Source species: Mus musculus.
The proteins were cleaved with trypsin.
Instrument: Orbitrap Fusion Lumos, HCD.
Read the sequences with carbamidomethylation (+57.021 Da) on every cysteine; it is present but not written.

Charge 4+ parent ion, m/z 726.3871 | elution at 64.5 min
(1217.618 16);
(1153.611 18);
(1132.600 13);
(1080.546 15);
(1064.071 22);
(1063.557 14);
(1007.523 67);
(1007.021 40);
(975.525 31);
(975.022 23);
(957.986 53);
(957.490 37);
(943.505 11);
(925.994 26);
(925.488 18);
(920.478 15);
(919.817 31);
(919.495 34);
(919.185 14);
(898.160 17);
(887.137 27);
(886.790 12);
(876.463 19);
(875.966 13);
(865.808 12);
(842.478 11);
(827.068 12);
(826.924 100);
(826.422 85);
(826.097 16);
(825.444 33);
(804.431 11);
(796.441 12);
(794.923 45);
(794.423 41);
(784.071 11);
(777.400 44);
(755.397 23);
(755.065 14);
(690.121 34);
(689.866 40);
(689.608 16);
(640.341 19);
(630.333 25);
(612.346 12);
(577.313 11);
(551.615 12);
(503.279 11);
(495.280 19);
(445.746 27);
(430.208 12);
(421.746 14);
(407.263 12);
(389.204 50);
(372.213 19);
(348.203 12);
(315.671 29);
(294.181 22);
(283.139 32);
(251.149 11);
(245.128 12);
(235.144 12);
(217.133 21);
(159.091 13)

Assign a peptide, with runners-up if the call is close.
FPGQPIHIVYVPSHLHHM[Oxidation]LFELFK
Posterior probability: 99%
Other possibilities: none close

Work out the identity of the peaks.
a2 217.133, b2 245.128, internal PGQ 283.139, y2 294.181, internal PIH 348.203, b7^2 389.204, y3 407.263, b4 430.208, b8^2 445.746, b9^2 495.280, a6 612.346, internal PGQPIH 630.333, b6 640.341, y18^3 755.065, y18^3 M+1 755.397, b7 777.400, y13-CH4SO^2 794.423, y13-CH4SO^2 M+1 794.923, y13^2 826.422, y13^2 M+1 826.924, y14^2 875.966, y14^2 M+1 876.463, y22^3 886.790, y7-H2O 925.488, y7 943.505, y15^2 957.490, y15^2 M+1 957.986, y16-CH4SO^2 975.022, y16-CH4SO^2 M+1 975.525, y16^2 1007.021, y16^2 M+1 1007.523, y17^2 1063.557, y8 1080.546, y9-CH4SO 1153.611, y9 1217.618

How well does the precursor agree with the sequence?
Error +1.4 ppm vs. calculated m/z 726.3861.

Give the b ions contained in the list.
b2, b4, b6, b7, b8 and b9.

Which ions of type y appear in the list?
y2, y3, y7, y8, y9, y13, y14, y15, y16, y17, y18 and y22.